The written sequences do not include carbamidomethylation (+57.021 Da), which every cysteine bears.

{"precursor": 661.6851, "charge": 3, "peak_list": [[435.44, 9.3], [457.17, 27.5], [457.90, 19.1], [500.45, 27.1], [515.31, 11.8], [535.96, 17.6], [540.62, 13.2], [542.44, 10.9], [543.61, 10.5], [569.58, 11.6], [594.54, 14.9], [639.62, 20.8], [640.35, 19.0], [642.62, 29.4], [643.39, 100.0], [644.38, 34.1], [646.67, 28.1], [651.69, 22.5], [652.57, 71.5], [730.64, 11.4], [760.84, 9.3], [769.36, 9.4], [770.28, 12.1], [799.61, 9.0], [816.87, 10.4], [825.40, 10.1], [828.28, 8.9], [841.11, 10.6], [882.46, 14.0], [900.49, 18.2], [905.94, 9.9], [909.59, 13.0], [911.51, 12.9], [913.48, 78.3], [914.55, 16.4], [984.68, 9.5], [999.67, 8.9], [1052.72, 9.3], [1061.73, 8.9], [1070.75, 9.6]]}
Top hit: VTLDISGTIVAPEDPAAWK [high]
Calculated monoisotopic mass: 1982.0361 Da
Mass error: -1.3 ppm
Backbone bonds with an ion: 3 of 18
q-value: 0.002
Fragment ions: y8 at 913.48, y9 at 984.68, b9 at 900.49, b10 at 999.67, b10^2 at 500.45, b11 at 1070.75, b11^2 at 535.96, b5 or y10^2 at 542.44, y8 M+1 at 914.55

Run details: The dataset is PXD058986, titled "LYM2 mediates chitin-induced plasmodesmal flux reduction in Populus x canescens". This one is from Populus tremula x Populus alba. Sample conditions: strain: INRA 717-1B4; material: leaf; extract: chitin bead affinity pull-down, SDS-PAGE gel slice in-gel tryptic digest. The digesting enzyme was trypsin. Instrument | LTQ Orbitrap Velos. Low-resolution MS/MS; allow 0.5 m/z on fragment masses.